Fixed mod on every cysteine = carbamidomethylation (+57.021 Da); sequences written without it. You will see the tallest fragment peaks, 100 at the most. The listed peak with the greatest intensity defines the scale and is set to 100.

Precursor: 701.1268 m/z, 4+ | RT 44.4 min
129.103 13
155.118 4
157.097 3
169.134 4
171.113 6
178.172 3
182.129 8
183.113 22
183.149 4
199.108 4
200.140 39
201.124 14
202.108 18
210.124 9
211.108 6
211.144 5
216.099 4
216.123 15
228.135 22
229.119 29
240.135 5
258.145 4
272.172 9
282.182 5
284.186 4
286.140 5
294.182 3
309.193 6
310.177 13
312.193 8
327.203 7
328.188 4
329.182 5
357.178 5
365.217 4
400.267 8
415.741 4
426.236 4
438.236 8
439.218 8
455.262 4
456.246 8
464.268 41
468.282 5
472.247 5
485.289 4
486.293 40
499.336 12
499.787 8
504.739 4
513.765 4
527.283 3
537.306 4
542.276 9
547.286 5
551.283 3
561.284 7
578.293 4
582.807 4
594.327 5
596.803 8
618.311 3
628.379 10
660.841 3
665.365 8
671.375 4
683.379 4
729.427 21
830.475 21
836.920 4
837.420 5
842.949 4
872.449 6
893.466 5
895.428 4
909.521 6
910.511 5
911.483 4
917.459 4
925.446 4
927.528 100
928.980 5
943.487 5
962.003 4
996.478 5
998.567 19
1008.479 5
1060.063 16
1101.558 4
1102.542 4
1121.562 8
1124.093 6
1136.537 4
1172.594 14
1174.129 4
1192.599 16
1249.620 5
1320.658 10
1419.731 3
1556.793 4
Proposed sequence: QVVEVGAPVTHKGDESGLAPTTEVKPR 99%
Precursor error: +2.2 ppm | Cleavages seen: 17 of 26 | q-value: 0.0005 | Peptide ends: one end was not made by the enzyme | Order not shown by the fragments: Q1-V2, G6-A7, P8-V9, G13-L18, P26-R27
Ion assignments: y2 = 272.172, y3 = 400.267, y4 = 499.336, y5 = 628.379, y6 = 729.427, y6^2 = 365.217, y7 = 830.475, y7^2 = 415.741, y8 = 927.528, y8^2 = 464.268, y9 = 998.567, y9^2 = 499.787, y15 = 1556.793, y16^2 = 842.949, y17^2 = 911.483, y18^2 = 962.003, y20^2 = 1060.063, y22^2 = 1124.093, b2 = 228.135, b3 = 327.203, b4 = 456.246, b7 = 683.379, y8-H2O = 909.521, y8-H2O^2 = 455.262, b2-H2O = 210.124, b2-NH3 = 211.108, b3-H2O = 309.193, b3-NH3 = 310.177, b4-H2O = 438.236, b4-NH3 = 439.218, b5-H2O = 537.306, b6-H2O = 594.327, b7-H2O = 665.365, b17-H2O^2 = 836.920, b17-NH3^2 = 837.420, b18-H2O^2 = 893.466, b19-H2O^2 = 928.980, a2 = 200.140, internal VG-CO = 129.103, internal VG = 157.097, internal GL = 171.113, internal VT-H2O = 183.113, internal PT = 199.108, internal VT = 201.124, internal VE = 229.119, internal SGL-H2O = 240.135, internal SGL = 258.145, internal LAP = 282.182, internal EVG = 286.140, internal VVE = 328.188, internal SGLA = 329.182, internal EVGA = 357.178

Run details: Enzymatic digestion was performed using trypsin. The peptide ions were fragmented by HCD; the mass spectrometer was Orbitrap Fusion Lumos.